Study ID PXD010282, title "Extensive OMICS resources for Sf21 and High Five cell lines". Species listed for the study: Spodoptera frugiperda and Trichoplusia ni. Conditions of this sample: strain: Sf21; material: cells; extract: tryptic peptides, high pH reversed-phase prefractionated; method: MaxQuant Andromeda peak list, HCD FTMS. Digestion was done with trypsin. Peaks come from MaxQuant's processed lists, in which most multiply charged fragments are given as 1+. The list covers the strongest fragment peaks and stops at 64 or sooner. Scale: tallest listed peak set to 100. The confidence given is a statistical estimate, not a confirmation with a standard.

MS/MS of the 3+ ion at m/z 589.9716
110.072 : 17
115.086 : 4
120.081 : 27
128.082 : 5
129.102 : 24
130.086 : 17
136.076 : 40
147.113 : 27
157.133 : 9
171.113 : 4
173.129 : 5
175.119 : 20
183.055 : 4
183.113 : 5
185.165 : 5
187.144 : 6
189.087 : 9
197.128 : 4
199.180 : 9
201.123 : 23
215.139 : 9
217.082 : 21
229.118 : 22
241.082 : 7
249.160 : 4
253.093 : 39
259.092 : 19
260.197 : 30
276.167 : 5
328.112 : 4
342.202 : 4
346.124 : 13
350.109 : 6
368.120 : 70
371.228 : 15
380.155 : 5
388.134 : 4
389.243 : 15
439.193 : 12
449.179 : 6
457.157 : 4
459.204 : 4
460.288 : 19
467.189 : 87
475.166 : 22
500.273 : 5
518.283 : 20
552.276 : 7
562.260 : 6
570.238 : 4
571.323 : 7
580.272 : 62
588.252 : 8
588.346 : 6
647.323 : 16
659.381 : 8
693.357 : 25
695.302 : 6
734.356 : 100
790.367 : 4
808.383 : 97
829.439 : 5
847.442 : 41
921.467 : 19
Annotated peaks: y1 +K (147.113), y2 +L (260.197), y3 +E (389.243), y4 +E (518.283), y5 +E (647.323), y6 +S (734.356), y7 +L (847.442), b2 +DH (253.093), b3 +D (368.120), b4 +V (467.189), b5 +I (580.272), b6 +L (693.357), b7 +D (808.383), b8 +I (921.467), y1-H2O (129.102), y1-NH3 (130.086), y3-H2O (371.228), y4-H2O (500.273), b3-H2O (350.109), b4-H2O (449.179), b5-H2O (562.260), b7-H2O (790.367), a4 (439.193), a5 (552.276), int LS-CO (173.129), int LS-H2O (183.113), int SE-CO (189.087), int LS (201.123), int SE (217.082), int LD (229.118), int EE-H2O (241.082), int EE (259.092), int SEE-H2O (328.112), int ILD (342.202), int SEE (346.124), int EEE (388.134), int SEEE (475.166), imm H (110.072)
Peptide matches:
1) DHDVILDILSEEELK: almost certain, 99%
Theoretical neutral mass: 1766.8938 Da
Precursor mass error: -0.5 ppm
Order not fixed by the main ion series: D1-H2